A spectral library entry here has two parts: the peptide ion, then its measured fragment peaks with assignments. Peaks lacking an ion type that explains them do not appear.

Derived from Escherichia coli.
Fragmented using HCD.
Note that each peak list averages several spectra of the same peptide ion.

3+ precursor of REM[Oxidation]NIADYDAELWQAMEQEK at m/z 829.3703
#1 ion at 101.071, 20.0 <Q immonium>
#2 ion at 102.055, 26.4 <E immonium>
#3 ion at 129.102, 41.2 <y1-18>
#4 ion at 130.087, 20.1 <y1-17>
#5 ion at 136.076, 98.6 <Y immonium>
#6 ion at 147.113, 38.7 <y1>
#7 ion at 157.134, 91.4 <int. IA-28>
#8 ion at 159.092, 94.0 <W immonium>
#9 ion at 185.129, 57.2 <int. IA>
#10 ion at 201.087, 19.6 <int. AE>
#11 ion at 258.145, 19.1 <y2-18>
#12 ion at 387.188, 22.4 <y3-17>
#13 ion at 404.215, 17.8 <y3>
#14 ion at 533.256, 22.9 <y4>
#15 ion at 547.230, 20.2 <b4>
#16 ion at 660.314, 28.5 <b5>
#17 ion at 664.298, 25.8 <y5>
#18 ion at 735.334, 39.6 <y6>
#19 ion at 782.379, 28.5 <b7-64>
#20 ion at 846.374, 100.0 <b7>
#21 ion at 863.395, 19.1 <y7>
#22 ion at 1049.474, 22.8 <y8>
#23 ion at 1060.468, 27.5 <b9-64>
#24 ion at 1124.466, 31.6 <b9>
#25 ion at 1260.549, 28.0 <b11-64>
#26 ion at 1324.550, 30.8 <b11>
Conf.: almost certain, 99%

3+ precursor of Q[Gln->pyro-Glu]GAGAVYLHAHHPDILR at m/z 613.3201
#1 ion at 110.071, 100.0 <H immonium>
#2 ion at 136.076, 65.7 <Y immonium>
#3 ion at 175.119, 47.2 <y1>
#4 ion at 212.103, 21.7 <a3>
#5 ion at 213.087, 11.4 <int. PD>
#6 ion at 240.098, 43.4 <b3>
#7 ion at 251.151, 15.9 <int. LH>
#8 ion at 269.125, 31.4 <a4>
#9 ion at 297.119, 95.0 <b4>
#10 ion at 326.171, 9.3 <int. PDI>
#11 ion at 340.162, 24.6 <a5>
#12 ion at 368.157, 52.3 <b5>
#13 ion at 401.287, 41.7 <y3>
#14 ion at 414.214, 23.4 <int. YLH>
#15 ion at 444.245, 12.0 <y7^2>
#16 ion at 467.226, 14.3 <b6>
#17 ion at 516.312, 9.5 <y4>
#18 ion at 548.295, 25.9 <y9^2>
#19 ion at 604.838, 12.8 <y10^2>
#20 ion at 686.369, 15.2 <y11^2>
#21 ion at 750.426, 39.5 <y6>
#22 ion at 887.483, 44.3 <y7>
#23 ion at 958.525, 40.7 <y8>
#24 ion at 1095.579, 15.3 <y9>
Conf.: almost certain, 99%

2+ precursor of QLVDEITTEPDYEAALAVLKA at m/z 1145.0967
#1 ion at 197.129, 15.1 <int. IT-18>
#2 ion at 214.155, 27.8 <a2>
#3 ion at 215.103, 11.3 <int. VD>
#4 ion at 215.139, 9.9 <int. IT>
#5 ion at 218.150, 15.6 <y2>
#6 ion at 242.150, 36.2 <b2>
#7 ion at 245.077, 35.2 <int. DE>
#8 ion at 324.191, 12.1 <b3-17>
#9 ion at 331.234, 11.8 <y3>
#10 ion at 341.219, 26.4 <b3>
#11 ion at 344.145, 17.7 <int. VDE>
#12 ion at 358.161, 11.8 <int. DEI>
#13 ion at 438.235, 14.5 <b4-18>
#14 ion at 439.218, 22.6 <b4-17>
#15 ion at 456.245, 10.9 <b4>
#16 ion at 501.341, 16.2 <y5>
#17 ion at 567.277, 16.6 <b5-18>
#18 ion at 568.262, 30.3 <b5-17>
#19 ion at 585.288, 31.0 <b5>
#20 ion at 614.424, 10.7 <y6>
#21 ion at 647.266, 16.6 <int. PDYEAA>
#22 ion at 681.348, 13.4 <b6-17>
#23 ion at 698.373, 16.6 <b6>
#24 ion at 782.398, 11.3 <b7-17>
#25 ion at 1011.499, 15.2 <b9-18>
#26 ion at 1029.519, 13.5 <b9>
#27 ion at 1048.606, 10.9 <y10>
#28 ion at 1260.685, 100.0 <y12>
#29 ion at 1389.728, 27.6 <y13>
#30 ion at 1490.774, 33.1 <y14>
#31 ion at 1591.823, 68.7 <y15>
#32 ion at 1704.908, 19.4 <y16>
#33 ion at 1948.981, 17.6 <y18>
Conf.: almost certain, 99%

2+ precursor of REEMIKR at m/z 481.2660
#1 ion at 112.087, 8.4 <R-17 immonium>
#2 ion at 157.109, 8.1 <y1-18>
#3 ion at 158.092, 5.9 <y1-17>
#4 ion at 175.119, 92.2 <y1>
#5 ion at 286.151, 4.7 <b2>
#6 ion at 286.186, 4.9 <y2-17>
#7 ion at 303.214, 3.2 <y2>
#8 ion at 415.193, 8.7 <b3>
#9 ion at 472.258, 6.5 <p-18^2>
#10 ion at 472.753, 100.0 <p-17^2>
#11 ion at 529.207, 6.2 <b4-17>
#12 ion at 546.234, 8.5 <b4>
#13 ion at 547.338, 8.3 <y4>
#14 ion at 631.322, 11.5 <a5>
#15 ion at 642.290, 4.1 <b5-17>
#16 ion at 659.317, 15.3 <b5>
#17 ion at 676.380, 7.8 <y5>
#18 ion at 770.387, 10.9 <b6-17>
#19 ion at 787.413, 53.9 <b6>
#20 ion at 805.425, 17.6 <y6>
Conf.: almost certain, 99%

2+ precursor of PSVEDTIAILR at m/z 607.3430
#1 ion at 157.097, 65.0 <a2>
#2 ion at 159.113, 18.8 <int. SV-28>
#3 ion at 167.081, 62.5 <b2-18>
#4 ion at 175.119, 51.2 <y1>
#5 ion at 185.092, 97.6 <b2>
#6 ion at 187.108, 13.0 <int. SV>
#7 ion at 201.123, 100.0 <int. VE-28>
#8 ion at 229.118, 36.0 <int. VE>
#9 ion at 256.165, 4.2 <a3>
#10 ion at 266.150, 34.6 <b3-18>
#11 ion at 271.176, 8.9 <y2-17>
#12 ion at 284.160, 20.1 <b3>
#13 ion at 288.203, 16.3 <y2>
#14 ion at 385.207, 8.3 <a4>
#15 ion at 401.286, 12.2 <y3>
#16 ion at 413.201, 14.7 <b4>
#17 ion at 472.323, 29.2 <y4>
#18 ion at 528.226, 8.3 <b5>
#19 ion at 585.407, 20.3 <y5>
#20 ion at 686.455, 60.5 <y6>
#21 ion at 801.482, 70.8 <y7>
#22 ion at 912.512, 10.5 <y8-18>
#23 ion at 930.524, 95.8 <y8>
#24 ion at 1029.593, 60.7 <y9>
#25 ion at 1098.617, 8.4 <y10-18>
#26 ion at 1116.623, 85.5 <y10>
Conf.: almost certain, 99%

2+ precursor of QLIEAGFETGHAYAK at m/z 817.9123
#1 ion at 120.081, 15.8 <F immonium>
#2 ion at 129.066, 11.7 <int. AG>
#3 ion at 129.103, 34.6 <y1-18>
#4 ion at 130.087, 11.9 <y1-17>
#5 ion at 136.076, 18.8 <Y immonium>
#6 ion at 147.113, 20.9 <y1>
#7 ion at 214.155, 100.0 <a2>
#8 ion at 215.139, 12.0 <int. IE-28>
#9 ion at 218.150, 18.9 <y2>
#10 ion at 224.140, 40.0 <b2-18>
#11 ion at 225.123, 12.5 <b2-17>
#12 ion at 242.150, 78.5 <b2>
#13 ion at 243.133, 29.5 <int. IE>
#14 ion at 314.172, 31.2 <int. IEA>
#15 ion at 337.224, 14.8 <b3-18>
#16 ion at 338.208, 35.4 <b3-17>
#17 ion at 355.235, 36.2 <b3>
#18 ion at 381.214, 18.3 <y3>
#19 ion at 452.251, 19.6 <y4>
#20 ion at 466.267, 16.0 <b4-18>
#21 ion at 467.253, 14.6 <b4-17>
#22 ion at 583.284, 10.7 <b11-18^2>
#23 ion at 589.308, 12.9 <y5>
#24 ion at 618.804, 10.6 <b12-18^2>
#25 ion at 646.331, 18.9 <y6>
#26 ion at 747.380, 28.8 <y7>
#27 ion at 808.906, 31.7 <p-18^2>
#28 ion at 876.422, 22.4 <y8>
#29 ion at 1023.486, 19.1 <y9>
#30 ion at 1080.513, 65.5 <y10>
#31 ion at 1151.549, 53.8 <y11>
#32 ion at 1262.578, 14.7 <y12-18>
#33 ion at 1280.592, 50.4 <y12>
#34 ion at 1393.675, 35.2 <y13>
Conf.: almost certain, 99%